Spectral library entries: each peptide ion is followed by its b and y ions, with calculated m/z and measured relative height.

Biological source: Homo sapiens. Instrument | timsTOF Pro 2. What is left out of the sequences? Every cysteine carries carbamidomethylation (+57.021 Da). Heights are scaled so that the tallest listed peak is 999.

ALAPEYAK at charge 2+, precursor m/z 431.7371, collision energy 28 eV
(218.1499,333) (y2)
(381.2133,39) (y3)
(482.2609,235) (b5)
(510.2558,313) (y4)
(607.3086,999) (y5)
(678.3457,694) (y6)
(791.4298,98) (y7)

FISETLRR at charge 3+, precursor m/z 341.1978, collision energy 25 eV
(273.1795,565) (y4^2)
(337.7008,426) (y5^2)
(381.2169,999) (y6^2)
(437.7589,637) (y7^2)
(444.3041,413) (y3)
(545.3518,303) (y4)
(674.3944,527) (y5)
(691.3661,105) (b6)
(761.4265,303) (y6)

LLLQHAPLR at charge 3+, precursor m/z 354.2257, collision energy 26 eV
(288.2030,360) (y2)
(385.2558,603) (y3)
(417.7509,446) (y7^2)
(443.7791,46) (b8^2)
(456.2929,999) (y4)
(593.3518,679) (y5)
(721.4104,497) (y6)
(834.4944,264) (y7)

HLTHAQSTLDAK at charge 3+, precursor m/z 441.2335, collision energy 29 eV
(218.1499,696) (y2)
(280.6506,880) (b5^2)
(333.1768,500) (y3)
(344.6799,589) (b6^2)
(352.1979,155) (b3)
(438.7198,196) (b8^2)
(489.2568,262) (b4)
(547.3086,434) (y5)
(552.7753,999) (b10^2)
(560.2939,613) (b5)
(588.2938,684) (b11^2)
(592.8171,321) (y11^2)
(634.3406,428) (y6)
(688.3525,535) (b6)
(762.3992,678) (y7)
(775.3846,309) (b7)
(833.4363,553) (y8)
(876.4323,113) (b8)
(970.4952,250) (y9)
(1104.5432,428) (b10)

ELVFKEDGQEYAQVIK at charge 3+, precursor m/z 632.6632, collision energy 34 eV
(243.1339,372) (b2)
(260.1969,251) (y2)
(309.1865,40) (b5^2)
(342.2024,439) (b3)
(359.2653,269) (y3)
(431.2213,519) (b7^2)
(487.3239,618) (y4)
(523.7613,426) (b9^2)
(558.3610,640) (y5)
(588.2826,712) (b10^2)
(617.3657,623) (b5)
(669.8143,439) (b11^2)
(704.3594,569) (y12^2)
(705.3328,273) (b12^2)
(721.4243,999) (y6)
(746.4083,399) (b6)
(769.3621,452) (b13^2)
(777.8936,847) (y13^2)
(818.8963,484) (b14^2)
(827.4278,882) (y14^2)
(850.4669,985) (y7)
(883.9698,408) (y15^2)
(918.4567,282) (b8)
(978.5255,372) (y8)
(1035.5470,408) (y9)
(1046.5153,345) (b9)
(1150.5739,90) (y10)
(1279.6165,318) (y11)
(1407.7114,215) (y12)

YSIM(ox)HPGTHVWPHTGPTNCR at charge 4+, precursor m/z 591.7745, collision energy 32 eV
(251.1026,472) (b2)
(324.6441,513) (b5^2)
(335.1496,338) (y2)
(471.7141,594) (y8^2)
(511.2221,472) (b4)
(520.2405,419) (y9^2)
(550.2402,385) (y4)
(613.2802,770) (y10^2)
(647.2930,472) (y5)
(648.2810,500) (b5)
(663.3084,999) (b11^2)
(704.3145,385) (y6)
(711.8348,614) (b12^2)
(780.3643,452) (b13^2)
(805.3621,722) (y7)
(810.3784,776) (y14^2)
(858.9048,526) (y15^2)
(859.3988,736) (b15^2)
(942.4210,533) (y8)
(958.4490,655) (b17^2)
(1039.4738,317) (y9)
(1040.4618,310) (b9)
(1225.5531,391) (y10)

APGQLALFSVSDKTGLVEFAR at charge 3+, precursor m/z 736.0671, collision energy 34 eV
(354.1772,485) (b4)
(393.2245,456) (y3)
(396.2242,297) (y7^2)
(467.2613,680) (b5)
(522.2671,478) (y4)
(538.2984,695) (b6)
(568.3090,898) (y10^2)
(611.8250,789) (y11^2)
(621.3355,528) (y5)
(651.3824,601) (b7)
(661.3591,876) (y12^2)
(704.8752,999) (y13^2)
(708.3801,558) (b14^2)
(736.8908,65) (b15^2)
(778.4094,601) (y14^2)
(791.4410,384) (y7)
(793.4329,550) (b16^2)
(798.4509,847) (b8)
(834.9514,796) (y15^2)
(870.4700,869) (y16^2)
(885.4829,391) (b9)
(892.4887,680) (y8)
(927.0120,789) (y17^2)
(1019.5520,789) (y19^2)
(1068.0784,601) (y20^2)
(1135.6106,159) (y10)